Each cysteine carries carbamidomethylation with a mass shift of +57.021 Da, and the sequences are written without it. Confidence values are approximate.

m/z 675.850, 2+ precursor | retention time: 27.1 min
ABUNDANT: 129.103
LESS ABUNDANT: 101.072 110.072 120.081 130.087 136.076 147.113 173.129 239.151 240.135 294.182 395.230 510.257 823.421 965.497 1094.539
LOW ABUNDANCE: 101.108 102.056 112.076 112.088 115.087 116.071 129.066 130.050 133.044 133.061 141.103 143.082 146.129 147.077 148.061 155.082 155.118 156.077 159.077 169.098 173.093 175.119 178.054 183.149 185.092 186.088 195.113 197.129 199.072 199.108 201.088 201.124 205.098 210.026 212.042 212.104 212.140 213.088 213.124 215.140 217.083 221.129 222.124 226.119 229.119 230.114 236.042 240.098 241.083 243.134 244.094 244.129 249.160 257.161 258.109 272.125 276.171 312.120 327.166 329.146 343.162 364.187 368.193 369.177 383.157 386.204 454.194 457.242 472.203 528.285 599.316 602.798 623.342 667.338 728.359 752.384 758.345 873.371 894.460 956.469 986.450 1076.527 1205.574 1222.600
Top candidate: KQEAAAEIDTFK, probability 99%
PTMs: none; Matched intensity: 56%; Backbone bonds with an ion: 11 of 11; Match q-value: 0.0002; Organism: Macrostomum lignano; Order taken from the database: none
Peaks accounted for: 147.113 is y1; 294.182 is y2; 395.230 is y3; 510.257 is y4; 623.342 is y5; 752.384 is y6; 823.421 is y7; 894.460 is y8; 965.497 is y9; 1094.539 is y10; 1222.600 is y11; 257.161 is b2; 386.204 is b3; 457.242 is b4; 599.316 is b6; 728.359 is b7; 956.469 is b9; 602.798 is b11^2; 129.103 is y1-H2O; 130.087 is y1-NH3; 276.171 is y2-H2O; 1076.527 is y10-H2O; 1205.574 is y11-NH3; 239.151 is b2-H2O; 240.135 is b2-NH3; 368.193 is b3-H2O; 369.177 is b3-NH3; 101.108 is a1; 667.338 is parent-NH3^2; 272.125 is int EAA; 329.146 is int QEA; 343.162 is int EAAA; 101.072 is Q immonium; 102.056 is E immonium; 120.081 is F immonium

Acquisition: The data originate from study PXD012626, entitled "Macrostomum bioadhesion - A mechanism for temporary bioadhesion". Organism: Macrostomum lignano. The sample: strain: DV1; material: tail tissue; extract: deglycosylated. The protease used was Lys-N. Tandem mass spectra were obtained on Q Exactive by means of HCD fragmentation.